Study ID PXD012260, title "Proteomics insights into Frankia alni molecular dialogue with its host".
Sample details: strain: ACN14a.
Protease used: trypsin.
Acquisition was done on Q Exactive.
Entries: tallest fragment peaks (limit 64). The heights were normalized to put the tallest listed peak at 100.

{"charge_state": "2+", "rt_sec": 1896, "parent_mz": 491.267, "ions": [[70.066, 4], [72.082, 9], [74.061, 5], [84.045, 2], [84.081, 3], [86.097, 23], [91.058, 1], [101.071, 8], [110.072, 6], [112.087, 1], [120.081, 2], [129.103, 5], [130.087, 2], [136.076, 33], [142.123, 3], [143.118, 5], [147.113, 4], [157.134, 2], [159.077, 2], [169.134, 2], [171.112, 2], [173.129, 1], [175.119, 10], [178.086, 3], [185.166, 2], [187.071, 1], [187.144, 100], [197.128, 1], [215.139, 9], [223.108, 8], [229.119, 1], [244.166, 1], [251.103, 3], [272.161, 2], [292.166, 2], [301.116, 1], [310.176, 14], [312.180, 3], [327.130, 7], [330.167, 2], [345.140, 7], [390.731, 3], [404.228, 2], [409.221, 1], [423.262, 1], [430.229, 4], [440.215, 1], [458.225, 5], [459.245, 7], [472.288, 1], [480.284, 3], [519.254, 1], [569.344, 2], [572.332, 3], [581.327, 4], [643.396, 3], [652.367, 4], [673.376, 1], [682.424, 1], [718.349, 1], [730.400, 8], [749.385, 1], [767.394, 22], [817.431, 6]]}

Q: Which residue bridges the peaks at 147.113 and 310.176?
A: Spacing 163.063 -> tyrosine (Y), residue mass 163.063.

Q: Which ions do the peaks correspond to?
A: 147.113 -> y1, 310.176 -> y2, 423.262 -> y3, 480.284 -> y4, 581.327 -> y5, 652.367 -> y6, 767.394 -> y7, 215.139 -> b2, 330.167 -> b3, 129.103 -> y1-H2O, 130.087 -> y1-NH3, 292.166 -> y2-H2O, 749.385 -> y7-H2O, 197.128 -> b2-H2O, 74.061 -> a1, 187.144 -> a2, 143.118 -> int GI-CO, 159.077 -> int TG, 171.112 -> int GI, 187.071 -> int DA, 229.119 -> int ID, 272.161 -> int TGI, 345.140 -> int DATG, 84.081 -> Imm-K-NH3, 86.097 -> Imm-L/I, 136.076 -> Imm-Y

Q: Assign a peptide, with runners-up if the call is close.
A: TIDATGIYK, very high, 99%

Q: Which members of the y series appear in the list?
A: y1, y2, y3, y4, y5, y6 and y7.

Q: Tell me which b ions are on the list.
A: b2 and b3.

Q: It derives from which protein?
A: Amino acid ABC transporter (FRAAL3532, Q0RJY5), residues 422 to 430.